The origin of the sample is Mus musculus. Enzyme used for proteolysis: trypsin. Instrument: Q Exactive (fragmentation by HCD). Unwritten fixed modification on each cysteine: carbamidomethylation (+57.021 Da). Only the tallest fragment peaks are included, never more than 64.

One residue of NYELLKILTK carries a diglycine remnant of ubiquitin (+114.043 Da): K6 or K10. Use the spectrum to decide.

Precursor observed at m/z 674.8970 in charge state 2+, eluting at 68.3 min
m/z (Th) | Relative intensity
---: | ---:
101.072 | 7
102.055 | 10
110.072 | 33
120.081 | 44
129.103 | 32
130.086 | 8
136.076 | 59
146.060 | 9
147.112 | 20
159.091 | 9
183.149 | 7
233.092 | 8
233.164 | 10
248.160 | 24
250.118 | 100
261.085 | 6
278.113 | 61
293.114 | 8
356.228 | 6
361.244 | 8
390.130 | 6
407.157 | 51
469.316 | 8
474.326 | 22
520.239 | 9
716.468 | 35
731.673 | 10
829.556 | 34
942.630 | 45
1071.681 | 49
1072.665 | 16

site: K6 | peptide: NYELLK(+114.04)ILTK. Localization to K6 is in line with y_1 at 147.112, y_2 at 248.160 and y_4 at 474.326; localization to K10 is not.

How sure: very strong
Fragment ions: {"250.118": "a_2", "278.113": "b_2", "136.076": "imm Y", "407.157": "b_3", "1071.681": "y_8", "942.630": "y_7", "716.468": "y_5", "829.556": "y_6", "129.103": "y_1-H2O", "248.160": "y_2", "474.326": "y_4", "147.112": "y_1", "102.055": "imm E", "520.239": "b_4", "293.114": "YE internal", "469.316": "LLK(+114.04) internal", "361.244": "y_3", "130.086": "y_1-NH3", "390.130": "b_3-NH3", "261.085": "b_2-NH3", "356.228": "LK(+114.04) internal"}